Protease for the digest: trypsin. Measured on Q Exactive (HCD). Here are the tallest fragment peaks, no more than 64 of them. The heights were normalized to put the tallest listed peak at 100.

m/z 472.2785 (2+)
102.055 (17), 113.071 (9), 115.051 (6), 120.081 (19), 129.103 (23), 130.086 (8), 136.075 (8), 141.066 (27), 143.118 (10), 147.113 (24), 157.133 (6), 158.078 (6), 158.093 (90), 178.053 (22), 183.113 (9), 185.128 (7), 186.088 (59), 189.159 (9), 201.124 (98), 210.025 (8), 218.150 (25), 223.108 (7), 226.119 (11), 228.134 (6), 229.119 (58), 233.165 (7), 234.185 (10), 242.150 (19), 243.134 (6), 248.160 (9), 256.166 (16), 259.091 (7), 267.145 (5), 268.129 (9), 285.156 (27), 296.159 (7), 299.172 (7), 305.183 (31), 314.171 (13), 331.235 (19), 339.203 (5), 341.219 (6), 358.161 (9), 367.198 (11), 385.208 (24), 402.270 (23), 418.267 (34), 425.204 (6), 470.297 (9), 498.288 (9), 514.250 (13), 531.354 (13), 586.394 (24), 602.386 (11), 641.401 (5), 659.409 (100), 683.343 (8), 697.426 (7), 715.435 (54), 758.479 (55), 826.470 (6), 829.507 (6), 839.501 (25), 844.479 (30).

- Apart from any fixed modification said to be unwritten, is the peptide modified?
  Nope.

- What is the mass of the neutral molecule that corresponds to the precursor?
  The expression (m/z − 1.00728) × 2 evaluates to 942.542 Da.

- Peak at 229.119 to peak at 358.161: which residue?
  The observed gap, 129.042, agrees with the residue mass of glutamate (E), 129.043.

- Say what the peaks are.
  147.113 y1 +K; 218.150 y2 +A; 331.235 y3 +I; 402.270 y4 +A; 586.394 y6 +LA; 715.435 y7 +E; 844.479 y8 +E; 229.119 b2 +VE; 358.161 b3 +E; 129.103 y1-H2O; 130.086 y1-NH3; 697.426 y7-H2O; 826.470 y8-H2O; 201.124 a2; 256.166 int(LAA); 296.159 int(ELA-H2O); 314.171 int(ELA); 385.208 int(ELAA); 102.055 imm. E

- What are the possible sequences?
  VEELAAIAK
ID confidence: confident

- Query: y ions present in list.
  y1, y2, y3, y4, y6, y7 and y8.

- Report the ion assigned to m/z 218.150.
  The peak at m/z 218.150 belongs to y2, i.e. the last 2 residues (AK), charge 1+.

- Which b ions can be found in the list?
  b2 and b3.

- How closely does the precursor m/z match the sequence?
  Theoretical m/z 472.2766; mass error +4.1 ppm.